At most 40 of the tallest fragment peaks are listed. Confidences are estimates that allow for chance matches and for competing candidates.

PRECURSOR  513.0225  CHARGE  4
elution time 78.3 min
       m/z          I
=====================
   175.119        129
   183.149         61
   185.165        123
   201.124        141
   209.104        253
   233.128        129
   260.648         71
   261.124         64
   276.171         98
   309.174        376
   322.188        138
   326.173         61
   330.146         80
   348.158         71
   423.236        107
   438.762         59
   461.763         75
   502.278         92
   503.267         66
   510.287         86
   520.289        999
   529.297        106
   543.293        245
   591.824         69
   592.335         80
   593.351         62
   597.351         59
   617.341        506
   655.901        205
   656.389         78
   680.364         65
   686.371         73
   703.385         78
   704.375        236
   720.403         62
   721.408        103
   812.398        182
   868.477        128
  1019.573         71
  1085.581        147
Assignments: {"175.119": "y_1", "423.236": "y_3", "520.289": "y_4", "260.648": "y_4 2+", "617.341": "y_5", "309.174": "y_5 2+", "704.375": "y_6", "209.104": "b_2", "322.188": "b_3", "597.351": "b_5", "461.763": "b_8 2+", "1085.581": "b_9", "543.293": "b_9 2+", "591.824": "b_10 2+", "502.278": "y_4-H2O", "503.267": "y_4-NH3", "233.128": "internal YP-CO", "261.124": "internal YP", "276.171": "internal KF", "326.173": "internal PID", "330.146": "internal PYS-H2O", "348.158": "internal PYS"}
Proposed sequence: AHIKFPIDYPYSPPTFR
Certainty: 99%
Chemical formula: C100H141N23O24; Theoretical neutral mass: 2048.0520 Da; Precursor error: +4.3 ppm; Explained intensity: 70%; Backbone bonds with an ion: 11 of 16; Protein's organism: Homo sapiens; Precursor neutral mass: 2048.061 Da

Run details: Derived from Homo sapiens. Sample details: material: cells; extract: anti-Flag immunoprecipitation. Proteins were subjected to digestion with trypsin. Precursors were fragmented using HCD; instrument: Q Exactive HF.